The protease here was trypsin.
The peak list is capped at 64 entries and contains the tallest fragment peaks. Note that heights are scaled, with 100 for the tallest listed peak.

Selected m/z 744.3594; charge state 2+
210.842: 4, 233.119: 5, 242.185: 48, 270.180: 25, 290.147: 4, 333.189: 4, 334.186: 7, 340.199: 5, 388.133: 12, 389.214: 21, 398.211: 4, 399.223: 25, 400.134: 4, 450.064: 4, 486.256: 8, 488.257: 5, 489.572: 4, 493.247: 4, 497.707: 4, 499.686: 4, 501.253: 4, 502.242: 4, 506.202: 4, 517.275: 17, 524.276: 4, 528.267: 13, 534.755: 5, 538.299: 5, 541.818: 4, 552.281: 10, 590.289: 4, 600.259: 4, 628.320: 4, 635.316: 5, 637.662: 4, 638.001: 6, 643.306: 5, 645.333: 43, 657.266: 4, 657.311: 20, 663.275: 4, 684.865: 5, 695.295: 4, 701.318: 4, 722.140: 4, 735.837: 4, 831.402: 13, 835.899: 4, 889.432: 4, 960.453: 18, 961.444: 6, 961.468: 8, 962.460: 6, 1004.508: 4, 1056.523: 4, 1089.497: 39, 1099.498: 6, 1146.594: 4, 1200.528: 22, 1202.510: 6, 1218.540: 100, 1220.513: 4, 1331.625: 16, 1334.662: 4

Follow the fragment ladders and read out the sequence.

Charge 2+ and m/z 744.3594 put the neutral mass of the precursor at 1486.704 Da.

y series, reading in from the C-terminus, initial value water plus a proton (19.018):
y2 290.147: +271.129 = a gap that may be D + R (this step gives no order)
y3 389.214: +99.067 = V
y4 517.275: +128.061 = Q
y5 645.333: +128.058 = Q
y6 831.402: +186.069 = W
y7 960.453: +129.051 = E
y8 1089.497: +129.044 = E
y9 1218.540: +129.043 = E
y10 1331.625: +113.085 = L/I
Step from the final y ion to the whole peptide (MH+): 156.09 = V with the terminal +57.02

In the b series, reading runs from the N-terminus and begins at a proton (1.007):
b2 270.180: +269.173 = a gap that may be L/I + R (this step gives no order)
b3 399.223: +129.043 = E
b4 528.267: +129.044 = E
b5 657.311: +129.044 = E
b 1099.498: +442.187 = a gap that this step does not resolve
Difference between MH+ less water and the last b ion: 370.20 = a gap that this step does not resolve

The steps fix (+57.02)-VLEEEWQQV[271.129 Da], where a mass stands for residues that they leave open. L is written for L/I.

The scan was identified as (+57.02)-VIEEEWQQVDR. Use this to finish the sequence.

DR weighs 271.128, for the gap of 271.129.
The whole peptide comes to 1486.705 Da, against 1486.704 measured.

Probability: 85%
Annotation: 290.15 [y(2)]; 389.21 [y(3)]; 517.28 [y(4)]; 645.33 [y(5)]; 831.40 [y(6)]; 960.45 [y(7)]; 1089.50 [y(8)]; 1218.54 [y(9)]; 1331.63 [y(10)]; 270.18 [b(2)]; 399.22 [b(3)]; 528.27 [b(4)]; 657.31 [b(5)]; 1099.50 [b(8)]; 1200.53 [y(9)-H2O]; 242.19 [a(2)]; 388.13 [EEE internal]